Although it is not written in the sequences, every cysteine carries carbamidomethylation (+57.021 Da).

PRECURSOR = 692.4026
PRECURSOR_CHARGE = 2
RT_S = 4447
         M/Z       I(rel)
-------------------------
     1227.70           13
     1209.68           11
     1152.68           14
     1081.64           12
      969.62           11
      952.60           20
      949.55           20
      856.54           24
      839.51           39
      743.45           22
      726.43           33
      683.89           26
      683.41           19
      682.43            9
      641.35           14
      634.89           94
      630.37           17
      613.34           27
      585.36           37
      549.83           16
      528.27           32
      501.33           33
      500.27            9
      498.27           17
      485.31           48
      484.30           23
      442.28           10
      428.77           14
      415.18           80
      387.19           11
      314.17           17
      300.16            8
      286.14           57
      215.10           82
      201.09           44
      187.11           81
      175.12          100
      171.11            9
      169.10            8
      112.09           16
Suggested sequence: DVAEILLEGLRR [99%]
Modified residues: none | Molecular formula: C60H106N18O19 | Calculated monoisotopic mass: 1382.7882 Da | Error: +1.8 ppm | Bonds covered: 9 of 11 | Order taken from the database: G9-R11
Peak annotations: [(112.09, "immonium R-NH3"), (171.11, "VA internal"), (175.12, "y1"), (187.11, "a2"), (201.09, "AE internal"), (215.10, "b2"), (286.14, "b3"), (300.16, "VAE internal"), (314.17, "AEI internal"), (387.19, "a4"), (415.18, "b4"), (428.77, "y7^2"), (484.30, "y4-NH3"), (485.31, "y8^2"), (500.27, "a5"), (501.33, "y4"), (528.27, "b5"), (549.83, "y9^2"), (585.36, "y10^2"), (613.34, "y5-NH3"), (630.37, "y5"), (634.89, "y11^2"), (641.35, "b6"), (683.89, "prec-NH3^2"), (726.43, "y6-NH3"), (743.45, "y6"), (839.51, "y7-NH3"), (856.54, "y7"), (952.60, "y8-NH3"), (969.62, "y8"), (1081.64, "y9-NH3"), (1152.68, "y10-NH3"), (1209.68, "b11")]

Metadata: Proteins were proteolysed with trypsin. The measurements used Q Exactive HF as the mass spectrometer and HCD for fragmentation.